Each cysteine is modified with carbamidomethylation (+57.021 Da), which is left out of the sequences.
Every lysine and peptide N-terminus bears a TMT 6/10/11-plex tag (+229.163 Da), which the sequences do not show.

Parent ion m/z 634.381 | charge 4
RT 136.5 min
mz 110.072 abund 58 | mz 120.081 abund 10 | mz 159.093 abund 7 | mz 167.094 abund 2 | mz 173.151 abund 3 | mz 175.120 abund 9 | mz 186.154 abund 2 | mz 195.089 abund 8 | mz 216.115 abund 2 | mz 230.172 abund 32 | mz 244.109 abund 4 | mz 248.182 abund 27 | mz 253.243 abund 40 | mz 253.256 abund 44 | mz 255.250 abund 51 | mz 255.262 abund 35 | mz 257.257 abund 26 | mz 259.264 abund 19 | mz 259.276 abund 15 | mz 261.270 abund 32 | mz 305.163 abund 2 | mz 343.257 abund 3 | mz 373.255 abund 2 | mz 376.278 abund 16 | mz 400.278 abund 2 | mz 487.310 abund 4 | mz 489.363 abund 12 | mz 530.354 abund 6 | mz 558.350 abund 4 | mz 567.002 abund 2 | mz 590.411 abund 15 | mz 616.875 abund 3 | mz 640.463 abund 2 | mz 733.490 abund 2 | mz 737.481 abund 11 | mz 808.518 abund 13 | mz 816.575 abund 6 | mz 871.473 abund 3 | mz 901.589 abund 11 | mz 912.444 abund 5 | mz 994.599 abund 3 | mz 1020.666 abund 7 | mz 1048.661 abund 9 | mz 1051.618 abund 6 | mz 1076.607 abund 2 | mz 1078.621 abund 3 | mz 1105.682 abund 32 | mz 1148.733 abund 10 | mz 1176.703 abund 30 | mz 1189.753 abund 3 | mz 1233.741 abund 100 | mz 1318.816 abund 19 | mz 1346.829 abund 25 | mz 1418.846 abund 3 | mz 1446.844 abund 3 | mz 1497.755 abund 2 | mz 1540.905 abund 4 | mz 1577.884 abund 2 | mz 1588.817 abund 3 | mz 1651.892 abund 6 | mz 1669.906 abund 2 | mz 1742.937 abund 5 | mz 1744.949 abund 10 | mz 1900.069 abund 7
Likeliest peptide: KGTVGFGAGLHGWAFTLK (0.99)
Mods: only the fixed ones
Matched intensity: 46%
Bonds covered: 13 of 17
Protein match: Elongation factor 2 (MGAL_10B026869, A0A8B6EYD8)
Position in protein: 211-228
Protein's organism: Mytilus galloprovincialis
Neutral mass: 2533.495 Da
Order taken from the database: K1-T3, V4-G5, A8-G9
Annotated peaks: 376.278: y1 +K | 489.363: y2 +L | 590.411: y3 +T | 737.481: y4 +F | 808.518: y5 +A | 994.599: y6 +W | 1051.618: y7 +G | 373.255: b3++ +KGT | 901.589: b5 +VG | 1048.661: b6 +F | 1105.682: b7 +G | 1233.741: b9 +AG | 1346.829: b10 +L | 1540.905: b12 +HG | 1020.666: a6 | 167.094: internal-HG-CO | 195.089: internal-HG | 216.115: internal-GW-CO | 244.109: internal-GW | 110.072: imm(H) | 120.081: imm(F) | 159.093: imm(W) | 230.172: tag ion

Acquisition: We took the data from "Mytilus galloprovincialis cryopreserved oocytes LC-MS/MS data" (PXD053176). The sample originates from Mytilus galloprovincialis. Sample conditions: material: oocytes; multiplexed conditions: seawater control, DMSO 1.5 M, ethylene glycol 1.5 M, each cryoprotectant with flash freezing or monitored slow freezing; fraction: 8. Protease: trypsin. These spectra were measured on LTQ Orbitrap Elite.